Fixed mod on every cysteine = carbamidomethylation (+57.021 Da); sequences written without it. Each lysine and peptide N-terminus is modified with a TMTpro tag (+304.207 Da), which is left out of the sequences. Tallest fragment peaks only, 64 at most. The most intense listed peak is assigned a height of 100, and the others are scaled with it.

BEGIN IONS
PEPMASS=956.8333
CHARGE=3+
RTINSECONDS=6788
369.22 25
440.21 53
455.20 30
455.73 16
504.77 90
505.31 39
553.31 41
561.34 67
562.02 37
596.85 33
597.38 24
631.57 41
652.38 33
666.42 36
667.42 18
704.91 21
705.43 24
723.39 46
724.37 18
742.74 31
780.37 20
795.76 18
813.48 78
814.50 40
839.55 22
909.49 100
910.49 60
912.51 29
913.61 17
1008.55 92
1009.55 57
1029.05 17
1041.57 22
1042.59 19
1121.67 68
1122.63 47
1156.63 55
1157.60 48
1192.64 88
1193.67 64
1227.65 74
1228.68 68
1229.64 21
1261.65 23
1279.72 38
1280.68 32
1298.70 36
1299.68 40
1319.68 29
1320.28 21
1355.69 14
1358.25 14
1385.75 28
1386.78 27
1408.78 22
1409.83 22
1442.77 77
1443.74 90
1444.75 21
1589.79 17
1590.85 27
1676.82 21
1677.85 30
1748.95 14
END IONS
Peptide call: EFAAGEVLASFGSAADEVFLLAHGR 99%
Modifications: only the fixed ones
Calculated mass: 2867.4778 Da
Error: +0.1 ppm
Matched intensity: 70%
Bonds covered: 21 of 24
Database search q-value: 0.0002
Source protein: cAMP-binding proteins-catabolite gene activator and regulatory subunit of cAMP-dependent protein kinase (KY5_5379, A0A291QFU9)
Residues: 115-139
Neutral mass: 2867.478 Da
Order not fixed by the main ion series: E1-A3, G24-R25
Explained peaks: 369.22 (y3); 440.21 (y4); 553.31 (y5); 666.42 (y6); 813.48 (y7); 912.51 (y8); 1041.57 (y9); 1156.63 (y10); 1227.65 (y11); 1298.70 (y12); 1385.75 (y13); 1442.77 (y14); 1589.79 (y15); 795.76 (y15^2); 1676.82 (y16); 652.38 (b3); 723.39 (b4); 780.37 (b5); 909.49 (b6); 455.20 (b6^2); 1008.55 (b7); 1121.67 (b8); 1192.64 (b9); 1279.72 (b10); 742.74 (b12^2); 1319.68 (b23^2); 705.43 (b4-18); 1261.65 (b10-18); 1408.78 (b11-18); 667.42 (y6 isotope); 724.37 (b4 isotope); 814.50 (y7 isotope); 910.49 (b6 isotope); 913.61 (y8 isotope); 1009.55 (b7 isotope); 1122.63 (b8 isotope); 1157.60 (y10 isotope); 1193.67 (b9 isotope); 1228.68 (y11 isotope); 1280.68 (b10 isotope); 1386.78 (y13 isotope)

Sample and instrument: In terms of species, the sample is from Streptomyces formicae. Recorded for this sample: material: whole-cell biomass; medium: SFM agar; time: 5 days growth. The proteins underwent trypsin digestion. These are CID spectra acquired on Orbitrap Eclipse. MS2 resolution: low (0.5 m/z tolerance).